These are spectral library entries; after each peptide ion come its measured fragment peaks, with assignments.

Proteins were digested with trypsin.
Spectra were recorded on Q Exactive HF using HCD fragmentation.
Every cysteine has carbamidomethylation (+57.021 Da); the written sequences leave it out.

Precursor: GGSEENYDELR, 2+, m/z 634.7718
122.965(10%)
129.102(16%)
130.085(11%)
130.722(8%)
132.511(7%)
136.075(13%) "immonium Y"
147.078(8%)
147.112(13%)
157.060(11%)
163.431(9%)
167.598(7%)
171.075(7%)
175.118(45%) "y1"
184.071(14%) "b3-H2O"
189.086(10%) "int SE-CO"
199.070(23%) "int SE-H2O"
201.123(20%)
202.082(27%) "b3"
216.097(10%)
217.082(14%) "int SE"
229.119(20%)
256.093(10%)
258.146(10%)
285.120(11%)
288.203(42%) "y2"
295.104(19%)
313.115(28%) "b4-H2O"
337.152(10%)
417.247(30%) "y3"
422.242(25%)
446.379(9%)
518.814(11%)
532.276(56%) "y4"
571.357(35%)
590.316(11%)
630.721(9%)
661.357(10%)
695.335(63%) "y5"
792.350(12%) "y6-NH3"
809.381(100%) "y6"
920.411(21%) "y7-H2O"
938.422(90%) "y7"
1049.450(15%) "y8-H2O"
1067.463(20%) "y8"
Estimated confidence: confident, 99%

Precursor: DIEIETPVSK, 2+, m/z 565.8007
120.080(5%)
125.967(4%)
129.102(8%) "y1-H2O"
130.086(8%) "y1-NH3"
141.102(4%)
147.112(7%) "y1"
165.445(4%)
175.118(5%)
180.254(4%)
183.149(17%)
186.123(5%)
197.128(12%) "int PV"
201.105(6%)
201.123(100%) "a2"
215.138(10%)
225.124(6%)
228.011(4%)
229.119(26%) "b2"
234.145(14%) "y2"
250.618(4%)
253.350(4%)
282.181(5%)
358.161(12%) "b3"
430.266(46%) "y4"
522.865(6%)
531.317(15%) "y5"
532.328(6%)
642.342(8%) "y6-H2O"
660.359(23%) "y6"
773.440(20%) "y7"
884.469(7%) "y8-H2O"
902.481(29%) "y8"
919.503(9%)
1055.760(5%)
Estimated confidence: confident, 99%

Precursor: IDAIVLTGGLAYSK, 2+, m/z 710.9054
120.080(17%)
130.049(5%)
132.640(5%)
136.075(7%) "immonium Y"
147.112(10%) "y1"
153.984(5%)
157.133(9%) "int AI-CO"
160.048(4%)
175.119(5%)
178.057(4%)
179.124(4%)
183.112(6%)
183.713(5%)
185.128(7%) "int AI"
185.166(5%) "int IV-CO"
201.123(14%) "a2"
213.160(5%) "int IV"
215.138(7%) "int LT"
225.838(7%)
226.609(5%)
229.118(54%) "b2"
234.145(18%) "y2"
238.525(4%)
284.195(6%) "int AIV"
300.155(100%) "b3"
300.186(8%)
328.187(7%)
367.237(9%)
385.246(21%) "a4"
397.209(21%) "y3"
399.224(31%) "int DAIV"
400.221(7%)
413.242(17%) "b4"
461.278(5%)
468.248(14%) "y4"
499.287(6%)
512.306(8%) "b5"
531.197(6%)
595.212(8%)
638.347(13%) "y6"
647.314(10%)
657.366(6%)
688.782(7%)
695.375(28%) "y7"
752.330(9%)
796.417(39%) "y8"
849.498(8%)
891.495(10%) "y9-H2O"
909.503(47%) "y9"
922.231(6%)
1008.574(41%) "y10"
1015.481(7%)
1039.392(6%)
1277.079(6%)
Estimated confidence: confident, 99%

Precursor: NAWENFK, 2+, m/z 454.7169
120.081(38%) "immonium F"
129.102(35%) "y1-H2O"
130.065(6%)
130.087(23%) "y1-NH3"
136.075(13%)
140.082(6%)
141.066(38%)
147.113(44%) "y1"
157.061(8%)
158.092(100%) "a2"
159.079(8%)
159.091(53%) "immonium W"
169.061(37%) "b2-NH3"
170.060(17%)
173.128(6%)
175.119(11%)
185.092(21%)
186.087(23%) "b2"
187.087(6%)
200.139(7%)
202.083(22%)
213.087(6%)
227.102(8%)
230.129(8%)
234.124(17%) "int NF-CO"
244.093(9%) "int EN"
246.180(11%)
262.118(7%) "int NF"
268.108(49%)
270.145(14%)
276.170(10%) "y2-H2O"
288.135(5%) "int WE-CO"
294.151(8%)
294.181(48%) "y2"
310.118(8%)
316.128(20%) "int WE"
327.147(9%)
338.115(11%)
353.665(13%) "y5-NH3++"
391.199(12%) "y3-NH3"
396.721(8%)
401.711(6%)
408.224(45%) "y3"
413.146(9%)
417.214(9%)
430.174(16%) "int WEN"
437.691(7%)
448.279(19%)
519.258(36%) "y4-H2O"
520.251(15%)
537.266(86%) "y4"
537.341(6%)
549.259(6%)
565.333(7%)
566.338(8%)
595.345(22%)
632.324(8%)
695.382(13%)
706.321(21%) "y5-NH3"
708.429(15%)
723.345(72%) "y5"
792.411(9%)
794.389(13%) "y6"
804.363(23%)
Estimated confidence: confident, 99%

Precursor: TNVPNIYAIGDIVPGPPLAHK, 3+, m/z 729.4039
129.066(5%)
129.102(4%) "y1-H2O"
136.075(5%) "immonium Y"
147.112(5%) "y1"
155.081(5%) "int PG"
171.076(5%)
172.071(5%)
183.149(3%)
199.072(7%) "b2-NH3"
201.122(4%)
212.103(22%) "int PN"
216.098(86%) "b2"
217.082(3%)
227.176(4%)
284.171(4%) "y2"
286.140(7%) "int IGD"
297.193(5%)
315.167(11%) "b3"
325.187(22%) "int PNI"
331.703(7%) "y6++"
356.218(3%)
357.178(4%) "int AIGD"
399.735(5%)
408.741(22%) "y8++"
460.258(4%)
462.273(4%) "int PGPPL"
488.248(6%) "int PNIY"
505.314(4%)
520.241(3%)
531.293(3%)
533.307(13%) "int PGPPLA"
542.260(5%)
559.285(17%) "int PNIYA"
565.346(8%) "y5"
639.351(7%) "b6"
644.387(8%)
662.399(26%) "y6"
670.361(12%)
671.379(3%)
672.375(11%) "int PNIYAI"
688.380(7%)
719.415(13%) "y7"
722.389(8%)
798.462(7%)
802.413(3%) "b7"
816.473(100%) "y8"
826.420(4%)
844.416(18%)
856.422(7%) "b8-NH3"
873.448(7%) "b8"
882.482(3%)
915.533(13%) "y9"
943.489(3%)
957.499(4%)
986.538(5%) "b9"
1028.619(5%) "y10"
1029.646(3%)
1056.567(4%)
1158.585(4%) "b11"
1200.667(20%) "y12"
1313.755(8%) "y13"
1385.795(7%)
1547.875(5%) "y15"
1681.879(3%)
Estimated confidence: confident, 99%

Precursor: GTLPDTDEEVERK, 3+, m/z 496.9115
129.102(3%) "y1-H2O"
131.081(9%) "a2"
141.066(10%) "b2-H2O"
147.112(5%) "y1"
159.076(11%) "b2"
173.129(5%)
175.119(3%)
185.092(17%) "int PD-CO"
187.144(3%)
189.087(3%) "int DT-CO"
213.087(32%) "int PD"
217.082(4%) "int DT"
226.155(7%)
254.150(24%) "b3-H2O"
266.165(3%) "y4++"
303.214(11%) "y2"
314.134(9%) "int PDT"
321.682(3%) "y5-H2O++"
386.203(4%) "y6-H2O++"
395.207(4%) "y6++"
403.228(3%)
406.526(23%) "y10+++"
411.151(4%)
415.227(3%) "y3-NH3"
429.161(16%) "int PDTD"
432.257(14%) "y3"
446.727(4%)
447.226(7%)
452.721(3%) "y7++"
487.760(3%)
503.245(18%) "y8++"
522.313(3%)
531.325(19%) "y4"
532.340(3%)
536.233(6%)
540.194(2%)
545.239(9%)
551.755(3%) "y9-H2O++"
558.204(5%) "int PDTDE"
560.759(19%) "y9++"
591.278(2%)
600.280(18%) "y10-H2O++"
609.285(100%) "y10++"
642.353(3%) "y5-H2O"
643.309(2%)
660.367(20%) "y5"
665.828(7%) "y11++"
687.246(6%) "int PDTDEE"
771.400(5%) "y6-H2O"
776.340(3%)
789.409(26%) "y6"
791.361(4%)
877.387(8%)
886.422(2%) "y7-H2O"
887.413(2%) "y7-NH3"
904.437(22%) "y7"
987.479(4%) "y8-H2O"
988.462(2%) "y8-NH3"
992.415(7%)
1005.485(37%) "y8"
1089.467(4%)
1102.505(7%) "y9-H2O"
1120.511(39%) "y9"
1217.565(2%) "y10"
Estimated confidence: confident, 99%